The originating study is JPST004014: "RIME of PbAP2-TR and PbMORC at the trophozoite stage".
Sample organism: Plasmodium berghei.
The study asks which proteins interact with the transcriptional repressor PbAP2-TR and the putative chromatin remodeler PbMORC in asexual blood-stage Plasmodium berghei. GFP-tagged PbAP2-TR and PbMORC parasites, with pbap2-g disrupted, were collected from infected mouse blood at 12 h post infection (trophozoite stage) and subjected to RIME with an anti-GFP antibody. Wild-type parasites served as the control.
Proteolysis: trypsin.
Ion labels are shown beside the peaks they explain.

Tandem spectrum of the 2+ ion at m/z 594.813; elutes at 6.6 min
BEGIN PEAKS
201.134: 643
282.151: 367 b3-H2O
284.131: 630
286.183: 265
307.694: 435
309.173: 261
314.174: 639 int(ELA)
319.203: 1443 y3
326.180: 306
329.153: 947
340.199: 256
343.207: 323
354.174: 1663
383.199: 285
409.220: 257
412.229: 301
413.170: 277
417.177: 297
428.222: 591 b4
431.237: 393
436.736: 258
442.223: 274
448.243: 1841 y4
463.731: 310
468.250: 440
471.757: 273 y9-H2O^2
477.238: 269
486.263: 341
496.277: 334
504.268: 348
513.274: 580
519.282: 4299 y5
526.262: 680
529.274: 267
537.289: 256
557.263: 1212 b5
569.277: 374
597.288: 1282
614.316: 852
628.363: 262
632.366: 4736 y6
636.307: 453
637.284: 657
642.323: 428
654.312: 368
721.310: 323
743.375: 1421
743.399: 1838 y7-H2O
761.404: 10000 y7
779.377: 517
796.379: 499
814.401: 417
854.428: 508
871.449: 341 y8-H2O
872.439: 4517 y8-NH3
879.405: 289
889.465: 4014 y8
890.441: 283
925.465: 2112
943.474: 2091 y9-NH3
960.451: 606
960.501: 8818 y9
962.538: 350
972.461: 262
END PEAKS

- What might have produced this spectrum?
  #1 EVAQELAETAK, secure